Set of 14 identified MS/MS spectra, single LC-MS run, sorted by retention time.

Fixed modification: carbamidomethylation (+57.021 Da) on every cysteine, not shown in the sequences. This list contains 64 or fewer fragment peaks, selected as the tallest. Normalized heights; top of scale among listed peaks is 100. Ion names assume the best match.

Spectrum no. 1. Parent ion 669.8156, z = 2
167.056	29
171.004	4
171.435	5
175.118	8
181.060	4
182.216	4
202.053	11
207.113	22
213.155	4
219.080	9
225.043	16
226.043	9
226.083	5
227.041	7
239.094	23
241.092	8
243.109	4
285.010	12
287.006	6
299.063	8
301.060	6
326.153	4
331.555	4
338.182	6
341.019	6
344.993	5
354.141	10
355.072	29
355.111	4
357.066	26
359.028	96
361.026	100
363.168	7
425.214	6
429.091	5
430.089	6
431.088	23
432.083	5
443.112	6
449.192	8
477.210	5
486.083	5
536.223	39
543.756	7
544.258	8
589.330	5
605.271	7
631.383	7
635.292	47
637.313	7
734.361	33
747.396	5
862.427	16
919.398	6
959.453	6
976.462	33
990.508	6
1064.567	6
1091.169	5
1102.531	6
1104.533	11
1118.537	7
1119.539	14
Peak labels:
175.12: y1+
207.11: a2+
363.17: b3+
449.19: y3+
477.21: b4+
536.22: y4+
543.76: y9-H2O++
544.26: y9-NH3++
605.27: b5+
635.29: y5+
734.36: y6+
862.43: y7+
976.46: y8+
1104.53: y9+
Possible sequences: {"AYQNQVVSNCR": 0.99}

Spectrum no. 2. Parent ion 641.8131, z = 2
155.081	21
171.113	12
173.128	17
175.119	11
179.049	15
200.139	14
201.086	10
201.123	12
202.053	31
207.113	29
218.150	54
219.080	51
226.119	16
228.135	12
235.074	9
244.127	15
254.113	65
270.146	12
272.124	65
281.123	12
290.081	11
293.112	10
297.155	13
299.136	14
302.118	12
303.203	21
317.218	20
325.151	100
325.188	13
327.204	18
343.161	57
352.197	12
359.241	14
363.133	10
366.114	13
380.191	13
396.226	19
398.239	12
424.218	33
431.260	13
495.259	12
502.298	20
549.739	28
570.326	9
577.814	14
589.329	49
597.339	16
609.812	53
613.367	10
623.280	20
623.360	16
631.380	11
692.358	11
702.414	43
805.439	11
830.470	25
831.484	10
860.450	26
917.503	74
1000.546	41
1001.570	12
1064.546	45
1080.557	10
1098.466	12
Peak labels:
155.08: b2-CH4SO+
219.08: b2+
302.12: b3-CH4SO+
303.20: y3+
363.13: int M[Oxidation]SQ
366.11: b3+
431.26: y4+
502.30: y5+
589.33: y6+
609.81: precursor-CH4SO++
702.41: y7+
830.47: y8+
917.50: y9+
1000.55: y10-CH4SO+
1064.55: y10+
Possible sequences: {"AM[Oxidation]M[Oxidation]SQLSAQGVK": 0.99}

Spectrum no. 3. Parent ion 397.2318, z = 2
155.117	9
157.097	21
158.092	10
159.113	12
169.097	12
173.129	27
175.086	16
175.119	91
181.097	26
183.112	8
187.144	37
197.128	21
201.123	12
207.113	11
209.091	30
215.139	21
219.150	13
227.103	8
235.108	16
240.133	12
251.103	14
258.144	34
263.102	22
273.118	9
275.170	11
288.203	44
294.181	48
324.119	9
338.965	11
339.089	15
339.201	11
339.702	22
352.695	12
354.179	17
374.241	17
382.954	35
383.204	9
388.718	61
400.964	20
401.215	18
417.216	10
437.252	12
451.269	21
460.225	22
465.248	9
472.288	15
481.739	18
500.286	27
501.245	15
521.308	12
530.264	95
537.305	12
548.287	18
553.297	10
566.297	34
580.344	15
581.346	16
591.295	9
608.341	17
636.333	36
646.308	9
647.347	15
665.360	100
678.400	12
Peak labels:
169.10: b2-NH3+
240.13: b3-NH3+
273.12: int GAGS
294.18: y2+
383.20: b5-H2O+
388.72: precursor-NH3++
401.22: b5+
472.29: a6+
500.29: b6+
537.31: y5+
608.34: y6+
647.35: b7+
665.36: y7+
Possible sequences: {"KGAGSVFK": 0.99}

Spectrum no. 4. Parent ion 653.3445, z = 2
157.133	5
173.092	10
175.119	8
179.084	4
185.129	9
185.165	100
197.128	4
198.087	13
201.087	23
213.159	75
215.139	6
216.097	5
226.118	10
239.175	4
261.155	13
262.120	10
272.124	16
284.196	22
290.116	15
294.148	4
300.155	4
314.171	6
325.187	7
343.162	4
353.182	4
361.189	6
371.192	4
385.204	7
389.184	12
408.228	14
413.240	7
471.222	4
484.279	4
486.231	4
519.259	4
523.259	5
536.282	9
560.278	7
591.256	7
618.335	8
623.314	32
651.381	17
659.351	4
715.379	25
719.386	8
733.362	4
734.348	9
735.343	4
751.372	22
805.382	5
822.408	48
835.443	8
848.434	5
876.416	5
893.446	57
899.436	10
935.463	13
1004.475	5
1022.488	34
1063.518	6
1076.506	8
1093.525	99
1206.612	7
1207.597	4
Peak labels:
157.13: int LA-CO
173.09: int AE-CO
185.13: int LA
185.17: a2+
198.09: int QS-H2O
201.09: int AE
213.16: b2+
216.10: int QS
261.16: y2+
262.12: int FN
272.12: int AEA
284.20: b3+
314.17: int LAE
343.16: int AEAA
408.23: y3+
413.24: b4+
484.28: b5+
519.26: y4-NH3+
536.28: y4+
623.31: y5+
733.36: y6-H2O+
734.35: y6-NH3+
751.37: y6+
805.38: y7-NH3+
822.41: y7+
876.42: y8-NH3+
893.45: y8+
1004.48: y9-H2O+
1022.49: y9+
1076.51: y10-NH3+
1093.53: y10+
1206.61: y11+
Possible sequences: {"VLAEAAQSQFNK": 0.99}

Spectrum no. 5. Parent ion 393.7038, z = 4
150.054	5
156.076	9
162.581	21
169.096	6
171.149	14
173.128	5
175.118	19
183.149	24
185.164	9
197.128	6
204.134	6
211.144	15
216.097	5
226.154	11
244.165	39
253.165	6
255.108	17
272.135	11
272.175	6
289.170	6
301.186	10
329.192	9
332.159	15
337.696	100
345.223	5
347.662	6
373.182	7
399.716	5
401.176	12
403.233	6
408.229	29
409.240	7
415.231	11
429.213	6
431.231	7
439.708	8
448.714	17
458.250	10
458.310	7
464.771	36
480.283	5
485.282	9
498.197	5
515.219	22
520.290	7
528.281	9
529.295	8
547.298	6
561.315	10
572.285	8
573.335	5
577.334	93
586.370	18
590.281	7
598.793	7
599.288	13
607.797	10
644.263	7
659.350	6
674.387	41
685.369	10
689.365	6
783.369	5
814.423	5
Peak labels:
226.15: y2-H2O+
244.17: y2+
255.11: b2-NH3+
272.14: b2+
373.18: a3+
399.72: y7-NH3++
401.18: b3+
408.23: y7++
415.23: y4+
448.71: b7-NH3++
458.25: int RPFG
464.77: y8++
498.20: b4-NH3+
515.22: b4+
520.29: y9-H2O++
529.30: y9++
598.79: b10-H2O++
599.29: b10-NH3++
607.80: b10++
644.26: b5+
659.35: y6+
Possible sequences: {"DRENEIRPFGNPK": 0.99}

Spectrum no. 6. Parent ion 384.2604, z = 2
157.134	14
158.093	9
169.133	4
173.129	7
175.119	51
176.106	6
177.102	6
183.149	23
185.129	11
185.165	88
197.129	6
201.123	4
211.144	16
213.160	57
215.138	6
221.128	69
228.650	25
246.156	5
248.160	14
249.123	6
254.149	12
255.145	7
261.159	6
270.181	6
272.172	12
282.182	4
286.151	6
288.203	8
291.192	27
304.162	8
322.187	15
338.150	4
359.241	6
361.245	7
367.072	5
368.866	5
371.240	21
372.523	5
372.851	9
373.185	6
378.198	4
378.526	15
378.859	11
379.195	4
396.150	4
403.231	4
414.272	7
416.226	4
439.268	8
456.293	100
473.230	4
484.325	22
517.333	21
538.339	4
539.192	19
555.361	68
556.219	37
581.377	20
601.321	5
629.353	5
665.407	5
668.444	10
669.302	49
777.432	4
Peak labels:
157.13: int IA-CO
158.09: y1-NH3+
169.13: int VP-CO
175.12: y1+
183.15: int PI-CO
185.13: int IA
185.17: a2+
197.13: int VP
211.14: int PI
213.16: b2+
228.65: y4++
246.16: y2+
282.18: int PIA
359.24: y3+
439.27: y4-NH3+
456.29: y4+
538.34: y5-NH3+
555.36: y5+
668.44: y6+
Possible sequences: {"VIVPIAR": 0.99}

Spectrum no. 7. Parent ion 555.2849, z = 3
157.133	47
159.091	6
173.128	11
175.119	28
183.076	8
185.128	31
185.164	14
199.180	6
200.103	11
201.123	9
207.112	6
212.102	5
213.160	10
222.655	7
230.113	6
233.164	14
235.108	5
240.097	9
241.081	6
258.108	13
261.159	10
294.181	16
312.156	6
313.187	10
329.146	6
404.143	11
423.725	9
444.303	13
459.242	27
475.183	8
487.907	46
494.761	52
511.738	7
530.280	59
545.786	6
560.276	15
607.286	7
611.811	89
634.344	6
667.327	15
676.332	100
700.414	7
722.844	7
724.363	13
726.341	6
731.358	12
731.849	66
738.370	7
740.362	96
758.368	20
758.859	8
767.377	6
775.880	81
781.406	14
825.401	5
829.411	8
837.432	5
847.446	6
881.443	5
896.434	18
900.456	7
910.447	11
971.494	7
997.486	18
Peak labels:
157.13: a2+
175.12: y1+
185.13: b2+
200.10: int AQ
207.11: int YA-CO
212.10: int AAS-H2O
222.66: y3++
230.11: int AAS
235.11: int YA
240.10: int QE-H2O
258.11: int QE
313.19: b3+
329.15: int AQE
423.73: y7++
444.30: y3+
459.24: y8++
494.76: y9++
530.28: y10++
611.81: y11++
667.33: y12-H2O++
676.33: b6+
731.36: y13-H2O++
731.85: y13-NH3++
740.36: y13++
775.88: y14++
829.41: y7-NH3+
900.46: y8-NH3+
971.49: y9-NH3+
Possible sequences: {"LAQEYAAAASEDLRR": 0.99}

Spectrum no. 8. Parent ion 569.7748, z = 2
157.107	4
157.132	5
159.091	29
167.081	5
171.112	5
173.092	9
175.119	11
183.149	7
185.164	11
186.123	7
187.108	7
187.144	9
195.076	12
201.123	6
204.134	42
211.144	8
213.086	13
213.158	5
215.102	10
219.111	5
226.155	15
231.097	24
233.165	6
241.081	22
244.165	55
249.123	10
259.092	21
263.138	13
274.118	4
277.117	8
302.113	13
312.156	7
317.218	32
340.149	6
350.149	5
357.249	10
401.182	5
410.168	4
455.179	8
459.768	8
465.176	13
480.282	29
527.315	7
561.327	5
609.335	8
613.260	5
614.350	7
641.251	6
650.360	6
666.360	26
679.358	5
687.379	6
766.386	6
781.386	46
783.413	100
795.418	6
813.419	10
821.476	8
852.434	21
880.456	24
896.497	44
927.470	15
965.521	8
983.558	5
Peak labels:
159.09: immonium W
186.12: y2-H2O+
187.11: y2-NH3+
204.13: y2+
231.10: a2+
241.08: b2-H2O+
259.09: b2+
317.22: y3+
340.15: b3-H2O+
401.18: int VDW
455.18: b4-H2O+
465.18: int DWY
480.28: y4+
641.25: b5-H2O+
666.36: y5+
781.39: y6+
880.46: y7+
Possible sequences: {"EEVDWYLGK": 0.99}

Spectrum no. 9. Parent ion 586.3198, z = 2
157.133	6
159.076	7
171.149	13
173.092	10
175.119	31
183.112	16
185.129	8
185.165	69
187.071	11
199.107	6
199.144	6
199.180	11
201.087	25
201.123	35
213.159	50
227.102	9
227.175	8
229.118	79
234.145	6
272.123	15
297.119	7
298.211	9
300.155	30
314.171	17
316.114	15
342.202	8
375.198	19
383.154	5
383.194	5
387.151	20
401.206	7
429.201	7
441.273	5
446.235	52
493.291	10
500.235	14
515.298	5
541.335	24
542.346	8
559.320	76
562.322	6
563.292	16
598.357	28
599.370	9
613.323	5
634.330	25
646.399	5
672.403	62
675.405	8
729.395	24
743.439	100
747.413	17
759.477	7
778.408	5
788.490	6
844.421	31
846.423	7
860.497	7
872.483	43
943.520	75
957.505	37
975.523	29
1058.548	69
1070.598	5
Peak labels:
157.13: int AL-CO
159.08: int DA-CO
173.09: int AE-CO
175.12: y1+
185.13: int AL
187.07: int DA
199.18: int LL-CO
201.09: int AE
201.12: a2+
227.18: int LL
229.12: b2+
272.12: int AEA
298.21: int ALL
300.16: b3+
314.17: int EAL
316.11: int DAE
375.20: y3+
387.15: int DAEA
429.20: b4+
446.24: y4+
500.24: b5+
559.32: y5+
613.32: b6+
672.40: y6+
743.44: y7+
872.48: y8+
943.52: y9+
1058.55: y10+
Possible sequences: {"IDAEALLAAER": 0.99}
Probable second peptide in the scan: VLLDMGPPISK/2 at m/z 585.33, with b2+ 213.16, y2+ 234.15, b4+ 441.27, y5+ 541.34, y6+ 598.36, y7+ 729.40, y8+ 844.42, y9+ 957.51, y10+ 1070.60

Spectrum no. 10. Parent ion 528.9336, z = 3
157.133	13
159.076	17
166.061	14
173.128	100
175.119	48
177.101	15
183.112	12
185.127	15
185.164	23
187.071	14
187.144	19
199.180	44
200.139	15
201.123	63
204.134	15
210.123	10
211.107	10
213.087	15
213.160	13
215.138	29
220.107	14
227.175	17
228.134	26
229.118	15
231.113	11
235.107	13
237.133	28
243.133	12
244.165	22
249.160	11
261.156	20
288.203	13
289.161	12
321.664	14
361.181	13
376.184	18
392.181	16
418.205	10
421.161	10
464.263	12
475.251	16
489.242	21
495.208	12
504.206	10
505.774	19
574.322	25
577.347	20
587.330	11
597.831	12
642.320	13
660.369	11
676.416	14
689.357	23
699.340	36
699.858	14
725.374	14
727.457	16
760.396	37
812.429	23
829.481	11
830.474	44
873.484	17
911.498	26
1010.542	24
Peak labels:
159.08: a2+
175.12: y1+
187.07: b2+
289.16: y2+
418.21: y3+
489.24: y4+
504.21: b5+
505.77: y9++
597.83: y11++
689.36: y6+
699.86: y13++
760.40: y7+
873.48: y8+
1010.54: y9+
Possible sequences: {"ADGM[Oxidation]IAHLASLAENR": 0.99}

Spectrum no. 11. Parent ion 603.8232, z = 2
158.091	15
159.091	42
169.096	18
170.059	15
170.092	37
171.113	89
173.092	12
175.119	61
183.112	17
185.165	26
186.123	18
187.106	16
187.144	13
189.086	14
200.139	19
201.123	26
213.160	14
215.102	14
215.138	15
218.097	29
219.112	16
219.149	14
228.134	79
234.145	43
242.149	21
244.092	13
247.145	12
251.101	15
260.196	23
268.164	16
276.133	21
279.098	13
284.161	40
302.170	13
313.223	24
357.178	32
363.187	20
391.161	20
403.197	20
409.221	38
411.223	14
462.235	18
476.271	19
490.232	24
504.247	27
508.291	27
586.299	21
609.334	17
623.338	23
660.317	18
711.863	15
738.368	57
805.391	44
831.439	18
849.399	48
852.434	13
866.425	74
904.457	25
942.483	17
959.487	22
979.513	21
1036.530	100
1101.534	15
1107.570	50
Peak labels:
171.11: b2+
200.14: a3+
228.13: b3+
234.15: y2+
242.15: int AGL
357.18: int LQD
363.19: y3+
391.16: int QDF
476.27: y4+
504.25: int LQDF
623.34: y5+
738.37: y6+
849.40: y7-NH3+
866.43: y7+
979.51: y8+
1036.53: y9+
1107.57: y10+
Possible sequences: {"VAGLQDFLESK": 0.99}

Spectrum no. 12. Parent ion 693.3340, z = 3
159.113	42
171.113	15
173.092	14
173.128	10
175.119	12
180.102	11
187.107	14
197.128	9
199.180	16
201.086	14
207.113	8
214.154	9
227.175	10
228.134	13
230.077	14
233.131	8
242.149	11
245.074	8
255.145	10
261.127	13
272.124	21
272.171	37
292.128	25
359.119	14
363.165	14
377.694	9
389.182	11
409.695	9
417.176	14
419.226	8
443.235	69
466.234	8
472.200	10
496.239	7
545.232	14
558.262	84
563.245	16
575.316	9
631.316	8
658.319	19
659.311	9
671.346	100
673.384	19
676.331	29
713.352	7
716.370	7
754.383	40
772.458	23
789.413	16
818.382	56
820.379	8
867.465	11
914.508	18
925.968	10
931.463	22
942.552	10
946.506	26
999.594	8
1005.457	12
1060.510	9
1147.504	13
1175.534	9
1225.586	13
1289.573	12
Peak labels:
173.09: a2+
175.12: y1+
199.18: int II-CO
201.09: b2+
214.15: int QI-CO
227.18: int II
228.13: int IN
230.08: int ND
233.13: int LM[Oxidation]-CO
242.15: int QI
245.07: int DE
255.15: y2-NH3+
261.13: int LM[Oxidation]
272.12: b3+
272.17: y2+
292.13: int YQ
359.12: int NDE
363.17: int AYQ
377.69: y7-CH4SO++
409.70: y7++
417.18: b4-H2O+
443.24: y4+
466.23: y8++
472.20: int INDE
545.23: b5-H2O+
558.26: y5+
563.25: b5+
658.32: b6-H2O+
671.35: y6+
676.33: b6+
754.38: y7-CH4SO+
789.41: b7+
818.38: y7+
867.47: y8-CH4SO+
931.46: y8+
1060.51: y9+
1175.53: y10+
1225.59: y11-CH4SO+
1289.57: y11+
Possible sequences: {"EAAYQIINDELM[Oxidation]LDGNPR": 0.99}

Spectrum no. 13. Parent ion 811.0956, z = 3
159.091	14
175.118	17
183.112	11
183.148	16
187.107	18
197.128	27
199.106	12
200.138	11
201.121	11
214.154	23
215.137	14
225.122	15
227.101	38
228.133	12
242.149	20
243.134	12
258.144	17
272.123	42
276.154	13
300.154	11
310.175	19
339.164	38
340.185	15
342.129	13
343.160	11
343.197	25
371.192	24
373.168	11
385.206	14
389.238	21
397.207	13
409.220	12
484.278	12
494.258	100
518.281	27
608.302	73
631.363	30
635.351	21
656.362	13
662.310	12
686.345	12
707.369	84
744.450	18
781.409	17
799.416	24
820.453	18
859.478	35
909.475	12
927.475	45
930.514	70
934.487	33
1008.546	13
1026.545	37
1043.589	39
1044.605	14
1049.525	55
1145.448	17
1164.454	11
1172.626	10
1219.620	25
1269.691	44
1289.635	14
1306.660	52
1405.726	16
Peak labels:
183.11: int SI-H2O
187.11: int VS
199.11: y3++
200.14: int QV-CO
201.12: int SI
214.15: int IQ-CO
228.13: int QV
242.15: int IQ
258.14: int SGL
272.12: b3+
310.18: y2+
343.16: int LDN
343.20: a4+
371.19: b4+
373.17: int SGLD
385.21: int GDVI
397.21: y3+
484.28: b5+
494.26: y4+
608.30: y5+
707.37: y6+
781.41: b8-H2O+
799.42: b8+
820.45: y7+
927.48: b9+
934.49: y8+
1026.55: b10+
1049.53: y9+
1219.62: y11+
1289.64: y12-NH3+
1306.66: y12+
1405.73: y13+
Possible sequences: {"VGDVIDSIQVVSGLDNLVNPSYK": 0.99}

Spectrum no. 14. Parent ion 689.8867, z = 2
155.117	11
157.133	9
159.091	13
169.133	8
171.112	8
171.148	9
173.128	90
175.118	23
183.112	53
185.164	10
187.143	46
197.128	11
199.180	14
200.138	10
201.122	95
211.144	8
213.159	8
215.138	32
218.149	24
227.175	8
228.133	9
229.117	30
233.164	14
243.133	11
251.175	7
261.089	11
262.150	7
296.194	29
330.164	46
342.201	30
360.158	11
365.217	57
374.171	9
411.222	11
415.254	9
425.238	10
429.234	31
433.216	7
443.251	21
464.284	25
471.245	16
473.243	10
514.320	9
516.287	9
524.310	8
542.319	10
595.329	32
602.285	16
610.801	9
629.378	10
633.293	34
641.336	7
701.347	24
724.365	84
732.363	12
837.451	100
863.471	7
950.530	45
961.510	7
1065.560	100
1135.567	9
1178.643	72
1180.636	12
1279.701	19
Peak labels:
173.13: a2+
183.11: b2-H2O+
187.14: int TL-CO
197.13: int TL-H2O
199.18: int LI-CO
200.14: y2-H2O+
201.12: b2+
215.14: int TL
218.15: y2+
227.18: int LI
229.12: int LD
243.13: int IE
261.09: int EM
296.19: b3-H2O+
330.16: int TLD
342.20: int LDL
360.16: int EMV
365.22: y3+
374.17: int IEM
411.22: b4-H2O+
429.23: b4+
443.25: int TLDL
464.28: y4+
471.25: int DLIE
473.24: int IEMV
514.32: a5+
524.31: b5-H2O+
542.32: b5+
595.33: y5+
724.37: y6+
837.45: y7+
950.53: y8+
1065.56: y9+
1178.64: y10+
1279.70: y11+
Possible sequences: {"VTLDLIEMVFAK": 0.99}

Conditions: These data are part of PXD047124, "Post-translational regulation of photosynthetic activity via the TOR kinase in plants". Sample origin: Nicotiana benthamiana. The sample: material: leaf; treatment: biotin labelling; time: 30 min; extract: streptavidin enrichment of biotinylated proteins. Proteolysis was carried out with trypsin. Measured on Q Exactive (HCD).